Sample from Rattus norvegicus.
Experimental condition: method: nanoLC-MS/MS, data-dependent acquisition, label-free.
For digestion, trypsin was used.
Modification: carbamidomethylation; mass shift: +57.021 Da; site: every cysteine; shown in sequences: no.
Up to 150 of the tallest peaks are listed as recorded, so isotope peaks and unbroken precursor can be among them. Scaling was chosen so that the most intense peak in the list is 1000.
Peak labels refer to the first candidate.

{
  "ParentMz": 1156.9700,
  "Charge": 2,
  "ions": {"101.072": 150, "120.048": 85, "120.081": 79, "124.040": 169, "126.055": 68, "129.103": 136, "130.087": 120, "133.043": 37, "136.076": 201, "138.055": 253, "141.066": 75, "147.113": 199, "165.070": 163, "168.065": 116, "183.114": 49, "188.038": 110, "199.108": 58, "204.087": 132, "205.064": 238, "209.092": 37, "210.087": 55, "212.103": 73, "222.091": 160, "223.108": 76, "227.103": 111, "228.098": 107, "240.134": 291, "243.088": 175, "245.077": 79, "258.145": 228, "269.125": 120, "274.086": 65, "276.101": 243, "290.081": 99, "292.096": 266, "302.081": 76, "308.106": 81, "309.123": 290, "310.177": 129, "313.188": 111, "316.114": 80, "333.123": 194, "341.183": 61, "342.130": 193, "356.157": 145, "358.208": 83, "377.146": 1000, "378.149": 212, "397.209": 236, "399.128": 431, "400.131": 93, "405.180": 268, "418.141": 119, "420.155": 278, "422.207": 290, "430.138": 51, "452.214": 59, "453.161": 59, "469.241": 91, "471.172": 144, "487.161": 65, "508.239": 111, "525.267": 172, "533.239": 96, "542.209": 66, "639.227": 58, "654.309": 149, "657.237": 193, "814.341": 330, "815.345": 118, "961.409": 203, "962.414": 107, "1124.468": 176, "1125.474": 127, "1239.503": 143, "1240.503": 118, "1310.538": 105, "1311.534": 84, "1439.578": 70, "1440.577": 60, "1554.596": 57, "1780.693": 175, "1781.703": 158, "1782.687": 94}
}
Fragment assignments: y1 +K at 147.11; y2 +Y at 310.18; y3 +S at 397.21; y4 +Q at 525.27; y5 +Q[Deamidated] at 654.31; y6 +C at 814.34; y7 +F at 961.41; y8 +Y at 1124.47; y9 +D at 1239.50; y10 +A at 1310.54; y11 +E at 1439.58; y12 +D at 1554.60; y14 +PE at 1780.69; b3 +ISG at 258.15; b4 +M[Oxidation] at 405.18; b5 +Q at 533.24; y1-H2O at 129.10; y1-NH3 at 130.09; y4-NH3 at 508.24; b2-H2O at 183.11; b3-H2O at 240.13; b4-CH4SO at 341.18; b5-CH4SO at 469.24; b11-CH4SO at 1125.47; internal SGM[Oxidation]-H2O at 274.09; internal SGM[Oxidation] at 292.10; internal DEA at 316.11; internal GM[Oxidation]Q at 333.12; internal PED at 342.13; internal CQ[Deamidated]Q at 418.14; internal SGM[Oxidation]Q at 420.16; internal YFC at 471.17; internal PEDEA at 542.21; internal PEDEAD at 657.24; Q immonium at 101.07; F immonium at 120.08; C(cam) immonium at 133.04; Y immonium at 136.08; y6 iso1 at 815.35; y7 iso1 at 962.41; y9 iso1 at 1240.50; y10 iso1 at 1311.53; y11 iso1 at 1440.58; y14 iso1 at 1781.70
Assignment: ISGM[Oxidation]QPEDEADYFCQ[Deamidated]QSYK
Match confidence: 95%
Modifications: oxidation on M4 and deamidation on Q15; Calculated monoisotopic mass: 2311.9249 Da; Intensity explained: 52%; Bonds covered: 15 of 18; Protein match: Ig-like domain-containing protein (A0ABK0LQ52); Location: 75-93; Observed mass: 2311.925 Da; Order taken from the database: I1-G3, P6-E7